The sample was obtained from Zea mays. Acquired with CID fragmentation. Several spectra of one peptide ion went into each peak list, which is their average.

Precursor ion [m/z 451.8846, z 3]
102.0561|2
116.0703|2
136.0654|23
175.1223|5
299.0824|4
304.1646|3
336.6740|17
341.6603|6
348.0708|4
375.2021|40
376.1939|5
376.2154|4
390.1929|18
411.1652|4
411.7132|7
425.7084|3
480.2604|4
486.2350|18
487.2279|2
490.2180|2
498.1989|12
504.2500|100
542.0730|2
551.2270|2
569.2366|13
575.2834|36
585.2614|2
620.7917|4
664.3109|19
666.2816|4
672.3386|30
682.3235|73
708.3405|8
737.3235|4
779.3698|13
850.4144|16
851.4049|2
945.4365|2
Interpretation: LASHASDPAEAER
Assignment confidence: 99%
Modifications: none
Explained intensity: 82%
What each peak is: 504.2500 -> y4 | 682.3235 -> b7 | 375.2021 -> y3 | 575.2834 -> y5 | 672.3386 -> y6 | 664.3109 -> b7-H2O | 486.2350 -> y4-H2O | 390.1929 -> b8²⁺ | 336.6740 -> y6²⁺ | 850.4144 -> b9 | 779.3698 -> b8 | 341.6603 -> b7²⁺ | 175.1223 -> y1 | 480.2604 -> b5 | 411.1652 -> internal HASD | 620.7917 -> y12²⁺ | 425.7084 -> b9²⁺ | 304.1646 -> y2 | 585.2614 -> y11²⁺ | 102.0561 -> imm E | 851.4049 -> b9 iso1 | 487.2279 -> y4-NH3 | 945.4365 -> y9